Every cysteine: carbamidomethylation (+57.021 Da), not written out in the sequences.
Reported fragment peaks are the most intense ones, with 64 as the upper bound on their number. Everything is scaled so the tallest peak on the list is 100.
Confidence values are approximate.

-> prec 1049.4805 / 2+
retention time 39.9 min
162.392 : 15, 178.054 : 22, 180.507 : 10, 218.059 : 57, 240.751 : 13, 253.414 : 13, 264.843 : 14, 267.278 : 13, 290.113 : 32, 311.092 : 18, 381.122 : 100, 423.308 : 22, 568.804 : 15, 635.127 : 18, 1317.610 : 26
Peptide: GCYIISSPDSNNQSWIEK
Confidence: uncertain
Not ruled out: none close
Precursor neutral mass: 2096.946 Da
Explained peaks: {"1317.610": "y11", "218.059": "b2", "381.122": "b3"}

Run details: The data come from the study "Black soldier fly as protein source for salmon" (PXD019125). The sample comes from Salmo salar. Skin mucus soluble protein (20 µg in PBS, pH 8 with ammonium bicarbonate) digested with trypsin overnight; nanoLC (Ultimate 3000) coupled to Q Exactive LC-MS/MS; MaxQuant label-free (MaxLFQ) quantification against salmon proteome. Recorded for this sample: material: skin mucus; time: 7 weeks of feeding. Digestion protease: trypsin. Spectra were recorded on Q Exactive using HCD fragmentation.